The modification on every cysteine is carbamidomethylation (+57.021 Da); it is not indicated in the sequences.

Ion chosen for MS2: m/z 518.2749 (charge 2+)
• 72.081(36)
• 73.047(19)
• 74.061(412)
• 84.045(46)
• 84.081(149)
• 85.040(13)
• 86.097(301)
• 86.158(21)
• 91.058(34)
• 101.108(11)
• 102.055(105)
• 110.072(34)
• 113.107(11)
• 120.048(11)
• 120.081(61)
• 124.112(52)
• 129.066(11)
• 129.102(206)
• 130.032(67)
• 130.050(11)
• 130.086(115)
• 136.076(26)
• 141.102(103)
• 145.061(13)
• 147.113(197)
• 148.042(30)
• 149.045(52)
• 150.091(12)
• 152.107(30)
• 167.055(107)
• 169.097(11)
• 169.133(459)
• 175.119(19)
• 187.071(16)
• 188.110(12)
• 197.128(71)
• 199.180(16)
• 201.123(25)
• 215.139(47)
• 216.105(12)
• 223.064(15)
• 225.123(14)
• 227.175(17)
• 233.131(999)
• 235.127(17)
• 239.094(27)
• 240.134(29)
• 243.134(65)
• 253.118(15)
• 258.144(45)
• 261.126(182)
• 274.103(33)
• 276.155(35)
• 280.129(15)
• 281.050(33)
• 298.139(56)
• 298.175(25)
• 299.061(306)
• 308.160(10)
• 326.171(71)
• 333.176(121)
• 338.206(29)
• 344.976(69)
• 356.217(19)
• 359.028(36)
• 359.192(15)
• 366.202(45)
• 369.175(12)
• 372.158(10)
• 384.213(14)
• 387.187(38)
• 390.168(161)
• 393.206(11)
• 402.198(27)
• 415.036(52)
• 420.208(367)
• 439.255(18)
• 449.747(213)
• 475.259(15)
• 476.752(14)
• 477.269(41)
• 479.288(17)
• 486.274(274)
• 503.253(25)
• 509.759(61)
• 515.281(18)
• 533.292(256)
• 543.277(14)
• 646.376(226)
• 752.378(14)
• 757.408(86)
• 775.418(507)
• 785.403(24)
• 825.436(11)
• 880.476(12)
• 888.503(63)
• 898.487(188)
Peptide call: M[Oxidation]IEIISGEK (very high, 99%)
Modifications: oxidation on M1 | Calculated mass: 1034.5318 Da | Share of listed intensity explained: 63% | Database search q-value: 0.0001 | Precursor neutral mass: 1034.535 Da | Residues whose order the peaks leave open: none
Assigned peaks:
  147.113 y1
  276.155 y2
  333.176 y3
  420.208 y4
  533.292 y5
  646.376 y6
  775.418 y7
  888.503 y8
  261.126 b2
  390.168 b3
  503.253 b4
  129.102 y1-H2O
  130.086 y1-NH3
  258.144 y2-H2O
  402.198 y4-H2O
  515.281 y5-H2O
  757.408 y7-H2O
  197.128 b2-CH4SO
  326.171 b3-CH4SO
  372.158 b3-H2O
  439.255 b4-CH4SO
  825.436 b8-CH4SO
  120.048 a1
  233.131 a2
  475.259 a4
  486.274 parent-CH4SO^2+
  509.759 parent-NH3^2+
  145.061 int SG
  187.071 int GE
  199.180 int II-CO
  201.123 int IS
  215.139 int IE-CO
  225.123 int IE-H2O
  227.175 int II
  243.134 int IE
  274.103 int SGE
  338.206 int IEI-H2O
  356.217 int IEI
  387.187 int ISGE
  84.045 immonium E-H2O
  84.081 immonium K-NH3
  86.097 immonium L/I
  101.108 immonium K
  102.055 immonium E

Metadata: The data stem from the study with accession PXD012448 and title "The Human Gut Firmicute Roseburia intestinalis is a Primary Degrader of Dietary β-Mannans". The specimen is from Roseburia intestinalis L1-82. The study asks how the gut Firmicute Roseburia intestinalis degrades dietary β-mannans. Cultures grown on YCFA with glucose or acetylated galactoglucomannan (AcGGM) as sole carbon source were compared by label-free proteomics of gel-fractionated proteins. Conditions of this sample: strain: L1-82; genome: PRJNA30005; medium: YCFA with 0.5% glucose; time: mid-exponential phase. Digestion protease: trypsin. Fragment spectra were generated by HCD and measured on Q Exactive.